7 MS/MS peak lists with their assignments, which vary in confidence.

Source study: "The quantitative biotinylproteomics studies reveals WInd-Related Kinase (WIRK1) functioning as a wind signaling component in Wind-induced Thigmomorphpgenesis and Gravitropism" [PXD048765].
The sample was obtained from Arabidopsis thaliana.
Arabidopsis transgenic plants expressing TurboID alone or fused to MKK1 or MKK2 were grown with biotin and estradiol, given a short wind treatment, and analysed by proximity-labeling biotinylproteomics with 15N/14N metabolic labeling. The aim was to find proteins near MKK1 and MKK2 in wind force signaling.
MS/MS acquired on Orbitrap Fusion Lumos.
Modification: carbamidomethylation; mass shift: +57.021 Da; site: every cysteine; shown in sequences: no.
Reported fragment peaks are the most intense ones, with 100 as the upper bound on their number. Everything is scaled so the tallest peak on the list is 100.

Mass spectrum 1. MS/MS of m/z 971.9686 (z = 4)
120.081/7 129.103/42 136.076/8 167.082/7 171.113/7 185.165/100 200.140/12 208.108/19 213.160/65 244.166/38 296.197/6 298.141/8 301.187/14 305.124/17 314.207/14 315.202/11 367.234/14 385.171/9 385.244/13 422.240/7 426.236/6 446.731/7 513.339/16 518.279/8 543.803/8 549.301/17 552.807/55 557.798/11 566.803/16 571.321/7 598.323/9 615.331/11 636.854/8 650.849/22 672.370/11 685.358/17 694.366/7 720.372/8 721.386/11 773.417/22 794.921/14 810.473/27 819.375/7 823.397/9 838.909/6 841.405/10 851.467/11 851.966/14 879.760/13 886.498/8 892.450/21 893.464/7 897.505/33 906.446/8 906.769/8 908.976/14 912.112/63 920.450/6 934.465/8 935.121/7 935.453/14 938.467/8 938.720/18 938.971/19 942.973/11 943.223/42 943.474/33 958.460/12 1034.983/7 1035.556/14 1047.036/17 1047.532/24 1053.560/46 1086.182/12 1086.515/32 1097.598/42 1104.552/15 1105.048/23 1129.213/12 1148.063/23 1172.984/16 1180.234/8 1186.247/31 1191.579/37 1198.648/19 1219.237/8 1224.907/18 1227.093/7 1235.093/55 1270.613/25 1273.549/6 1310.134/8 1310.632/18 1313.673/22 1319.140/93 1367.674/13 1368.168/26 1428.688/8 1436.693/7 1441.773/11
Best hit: IVTAKPAESSS[Phospho]PPASSSDFEDLFKDTPNLTTQQAPK
Posterior probability: 65%
Also possible: IVTAKPAESS[Phospho]SPPASSSDFEDLFKDTPNLTTQQAPK - 30%
The site of the modification is ambiguous.
What each peak is (best match): y2 244.166, y3 315.202, y5 571.321, y6 672.370, y7 773.417, y8 886.498, y10 1097.598, y10(2+) 549.301, y11 1198.648, y12 1313.673, y13 1441.773, y13(2+) 721.386, y14(2+) 794.921, y15(2+) 851.467, y16(2+) 908.976, y18(2+) 1047.036, y19(2+) 1104.552, y20(2+) 1148.063, y21(2+) 1191.579, y22(2+) 1235.093, y23(2+) 1270.613, y24(2+) 1319.140, y24(3+) 879.760, y25(2+) 1367.674, y25(3+) 912.112, y34(3+) 1224.907, b2 213.160, b3 314.207, b4 385.244, b5 513.339, b8 810.473, b9 897.505, y1-H2O 129.103, y4-NH3 426.236, y24-H2O(2+) 1310.134, y24-NH3(2+) 1310.632, b3-H2O 296.197, b4-H2O 367.234, b11-H3PO4 1053.560, a2 185.165, internal-AK 200.140, internal-PAE 298.141, internal-TAK 301.187, internal-PAES 385.171, F immonium 120.081, y15(2+) M+1 851.966, y18(2+) M+1 1047.532, y19(2+) M+1 1105.048, y25(2+) M+1 1368.168

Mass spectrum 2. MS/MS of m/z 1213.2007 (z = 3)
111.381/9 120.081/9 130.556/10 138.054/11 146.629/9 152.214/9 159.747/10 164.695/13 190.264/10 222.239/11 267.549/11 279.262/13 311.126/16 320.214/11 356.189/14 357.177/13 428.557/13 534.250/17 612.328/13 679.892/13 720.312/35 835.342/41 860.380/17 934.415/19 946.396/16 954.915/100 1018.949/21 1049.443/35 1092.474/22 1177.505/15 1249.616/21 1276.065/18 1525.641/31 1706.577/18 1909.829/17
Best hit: no reliable match

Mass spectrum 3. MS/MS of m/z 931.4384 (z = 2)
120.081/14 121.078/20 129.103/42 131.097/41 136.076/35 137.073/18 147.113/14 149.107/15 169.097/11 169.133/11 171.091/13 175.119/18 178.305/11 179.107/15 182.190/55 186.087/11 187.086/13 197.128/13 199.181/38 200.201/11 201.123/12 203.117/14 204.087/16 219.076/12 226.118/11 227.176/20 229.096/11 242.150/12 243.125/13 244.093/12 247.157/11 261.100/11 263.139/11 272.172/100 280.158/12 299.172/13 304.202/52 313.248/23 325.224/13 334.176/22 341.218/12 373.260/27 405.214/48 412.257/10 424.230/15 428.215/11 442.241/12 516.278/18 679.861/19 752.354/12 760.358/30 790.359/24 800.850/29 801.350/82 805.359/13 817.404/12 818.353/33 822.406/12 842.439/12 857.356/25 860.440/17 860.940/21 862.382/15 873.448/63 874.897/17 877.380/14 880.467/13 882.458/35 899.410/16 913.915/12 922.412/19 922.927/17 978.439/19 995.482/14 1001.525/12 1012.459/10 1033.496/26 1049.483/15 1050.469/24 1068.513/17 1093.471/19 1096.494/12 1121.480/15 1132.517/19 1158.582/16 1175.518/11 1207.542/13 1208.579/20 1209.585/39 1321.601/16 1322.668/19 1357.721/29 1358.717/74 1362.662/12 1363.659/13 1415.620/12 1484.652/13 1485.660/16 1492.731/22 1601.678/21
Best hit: ILGQEDLDSTHITS[Phospho]PR
Posterior probability: 95%
Also possible: none in contention
What each peak is: y1 175.119, y2 272.172, y6 790.359, y8 978.439, y9 1093.471, y14(2+) 818.353, y15(2+) 874.897, b2 227.176, b4 412.257, b11 1209.585, b12 1322.668, y4-H3PO4 442.241, y8-H3PO4 880.467, y9-H3PO4 995.482, b14-H3PO4 1492.731, a2 199.181, precursor-H3PO4(2+) 882.458, precursor-NH3(2+) 922.927, internal-LGQ 299.172, internal-LGQE 428.215

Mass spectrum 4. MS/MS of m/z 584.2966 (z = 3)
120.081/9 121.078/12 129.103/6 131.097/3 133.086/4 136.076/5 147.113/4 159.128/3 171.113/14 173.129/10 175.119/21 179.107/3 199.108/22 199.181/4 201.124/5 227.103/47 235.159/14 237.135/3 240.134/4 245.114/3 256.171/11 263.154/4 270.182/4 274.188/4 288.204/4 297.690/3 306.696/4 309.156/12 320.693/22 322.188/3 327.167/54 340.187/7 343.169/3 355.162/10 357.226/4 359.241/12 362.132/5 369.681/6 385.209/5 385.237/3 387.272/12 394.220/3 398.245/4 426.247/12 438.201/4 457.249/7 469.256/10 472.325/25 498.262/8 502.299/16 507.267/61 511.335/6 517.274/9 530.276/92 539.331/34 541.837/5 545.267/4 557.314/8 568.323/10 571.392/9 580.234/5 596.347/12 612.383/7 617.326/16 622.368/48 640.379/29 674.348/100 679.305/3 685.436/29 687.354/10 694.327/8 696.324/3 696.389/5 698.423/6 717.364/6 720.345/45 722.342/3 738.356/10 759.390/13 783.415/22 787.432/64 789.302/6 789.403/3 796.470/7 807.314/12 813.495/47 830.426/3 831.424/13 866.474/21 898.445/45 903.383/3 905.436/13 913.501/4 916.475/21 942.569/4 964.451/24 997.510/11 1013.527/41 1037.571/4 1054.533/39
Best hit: RSIS[Phospho]ITPEIGDDIVR
Posterior probability: 95%
Also possible: none in contention
What each peak is: y1 175.119, y2 274.188, y3 387.272, y4 502.299, y5 617.326, y6 674.348, y7 787.432, y7(2+) 394.220, y8 916.475, y9 1013.527, y9(2+) 507.267, b3 357.226, b6 738.356, b6(2+) 369.681, b8 964.451, y9-H2O(2+) 498.262, b4-H3PO4 426.247, b5-H3PO4 539.331, b6-H3PO4 640.379, b6-H2O 720.345, b6-H3PO4(2+) 320.693, b8-H3PO4 866.474, internal-IG 171.113, internal-SI-CO 173.129, internal-TP 199.108, internal-SI 201.124, internal-PE 227.103, internal-PEI 340.187

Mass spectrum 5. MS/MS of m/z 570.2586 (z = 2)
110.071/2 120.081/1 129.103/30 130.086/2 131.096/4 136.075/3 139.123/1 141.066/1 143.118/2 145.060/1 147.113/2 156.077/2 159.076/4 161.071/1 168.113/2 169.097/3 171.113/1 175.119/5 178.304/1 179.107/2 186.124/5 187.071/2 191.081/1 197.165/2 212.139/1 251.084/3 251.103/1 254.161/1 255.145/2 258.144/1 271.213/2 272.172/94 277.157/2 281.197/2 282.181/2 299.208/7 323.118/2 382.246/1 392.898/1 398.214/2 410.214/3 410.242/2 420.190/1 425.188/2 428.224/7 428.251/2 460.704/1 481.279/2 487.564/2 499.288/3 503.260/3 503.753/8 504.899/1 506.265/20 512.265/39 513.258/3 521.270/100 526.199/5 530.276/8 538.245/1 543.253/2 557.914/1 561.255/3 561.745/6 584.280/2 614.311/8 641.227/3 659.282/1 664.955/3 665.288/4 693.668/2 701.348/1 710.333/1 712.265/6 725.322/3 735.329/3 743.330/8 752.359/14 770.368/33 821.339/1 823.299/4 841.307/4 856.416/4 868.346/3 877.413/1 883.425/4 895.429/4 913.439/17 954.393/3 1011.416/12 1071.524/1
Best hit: KGIEADSS[Phospho]PR
Posterior probability: 98%
Also possible: none in contention
What each peak is: y1 175.119, y2 272.172, y4 526.199, y5 641.227, y6 712.265, y7 841.307, y8 954.393, y9 1011.416, b2 186.124, b3 299.208, b4 428.251, b5 499.288, b6 614.311, b7 701.348, b8 868.346, y2-H2O 254.161, y2-NH3 255.145, y4-H3PO4 428.224, y5-H3PO4 543.253, y7-H3PO4 743.330, y7-H2O 823.299, y8-H3PO4 856.416, y9-H3PO4 913.439, b2-H2O 168.113, b2-NH3 169.097, b3-H2O 281.197, b3-NH3 282.181, b4-H2O 410.242, b5-H2O 481.279, b8-H3PO4 770.368, a3 271.213, precursor-H3PO4(2+) 521.270, precursor-H2O(2+) 561.255, precursor-NH3(2+) 561.745, internal-GI-CO 143.118, internal-AD-CO 159.076, internal-GI 171.113, internal-AD 187.071

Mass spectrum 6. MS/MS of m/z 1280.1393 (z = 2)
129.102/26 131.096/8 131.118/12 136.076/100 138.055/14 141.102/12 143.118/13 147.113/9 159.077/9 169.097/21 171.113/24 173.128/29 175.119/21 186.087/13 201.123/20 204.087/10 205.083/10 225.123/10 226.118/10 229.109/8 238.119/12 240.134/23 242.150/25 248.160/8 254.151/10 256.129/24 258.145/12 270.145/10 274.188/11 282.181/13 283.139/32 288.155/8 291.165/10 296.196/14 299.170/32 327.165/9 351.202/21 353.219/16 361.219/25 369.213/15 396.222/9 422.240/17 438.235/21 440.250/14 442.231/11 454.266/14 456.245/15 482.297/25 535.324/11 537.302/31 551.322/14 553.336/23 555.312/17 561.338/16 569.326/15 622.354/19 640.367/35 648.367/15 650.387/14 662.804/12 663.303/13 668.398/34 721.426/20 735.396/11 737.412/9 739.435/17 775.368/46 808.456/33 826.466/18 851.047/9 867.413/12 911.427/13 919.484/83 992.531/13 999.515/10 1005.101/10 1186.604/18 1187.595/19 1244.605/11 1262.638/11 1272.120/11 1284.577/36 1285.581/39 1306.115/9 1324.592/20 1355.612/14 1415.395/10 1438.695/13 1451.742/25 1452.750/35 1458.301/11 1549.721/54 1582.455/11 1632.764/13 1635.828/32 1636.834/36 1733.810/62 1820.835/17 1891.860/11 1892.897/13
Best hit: VSPASILASPSPPAPTS[Phospho]PSSSSISVR
Posterior probability: 95%
Also possible: none in contention
What each peak is: y1 175.119, y2 274.188, y3 361.219, y5 561.338, y6 648.367, y7 735.396, y9 919.484, y12 1284.577, y13 1355.612, y15 1549.721, y15(2+) 775.368, y17 1733.810, y17(2+) 867.413, y18 1820.835, y19 1891.860, b5 442.231, b6 555.312, b7 668.398, b8 739.435, b9 826.466, y15-H3PO4 1451.742, y17-H3PO4 1635.828, b2-H2O 169.097, b6-H2O 537.302, b7-H2O 650.387, b8-H2O 721.426, b9-H2O 808.456, b11-H2O 992.531, internal-SPA-H2O 238.119, internal-SPA 256.129, internal-APT 270.145, internal-SSI 288.155, internal-PASI 369.213, internal-PASIL 482.297, internal-PASILA 553.336, y12 M+1 1285.581, y15-H3PO4 M+1 1452.750, y17-H3PO4 M+1 1636.834

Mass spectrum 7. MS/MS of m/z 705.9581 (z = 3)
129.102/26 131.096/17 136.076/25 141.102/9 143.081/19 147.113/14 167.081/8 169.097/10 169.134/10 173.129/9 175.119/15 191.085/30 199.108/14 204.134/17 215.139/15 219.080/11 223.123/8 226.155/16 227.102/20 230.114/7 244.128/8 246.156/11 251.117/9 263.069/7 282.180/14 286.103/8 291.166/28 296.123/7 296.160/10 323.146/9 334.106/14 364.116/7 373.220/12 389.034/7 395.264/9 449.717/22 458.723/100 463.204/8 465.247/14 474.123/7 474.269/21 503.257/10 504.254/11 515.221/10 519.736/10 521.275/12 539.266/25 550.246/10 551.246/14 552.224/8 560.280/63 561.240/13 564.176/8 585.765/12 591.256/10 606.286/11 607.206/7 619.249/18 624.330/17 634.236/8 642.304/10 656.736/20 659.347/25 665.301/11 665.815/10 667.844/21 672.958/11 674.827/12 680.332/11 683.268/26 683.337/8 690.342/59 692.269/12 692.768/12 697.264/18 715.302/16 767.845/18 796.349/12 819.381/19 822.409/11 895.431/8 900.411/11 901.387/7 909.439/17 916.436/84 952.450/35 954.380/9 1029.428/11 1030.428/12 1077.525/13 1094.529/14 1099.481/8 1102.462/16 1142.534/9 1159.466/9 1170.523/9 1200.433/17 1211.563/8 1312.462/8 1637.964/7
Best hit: SMDM[Oxidation]TPKS[Phospho]PEPESETPTR
Posterior probability: 98%
Also possible: none in contention
What each peak is: y1 175.119, y3 373.220, y4 474.269, y6 690.342, y7 819.381, y8 916.436, y8(2+) 458.723, y10 1142.534, y13(2+) 767.845, b2 219.080, b3 334.106, b10 1200.433, y8-H2O(2+) 449.717, y11-H3PO4 1211.563, y11-H3PO4(2+) 606.286, y16-H3PO4(2+) 900.411, b5-H2O 564.176, b10-H3PO4 1102.462, a2 191.085, internal-DM[Oxidation]T 364.116, internal-PKS[Phospho]PE 619.249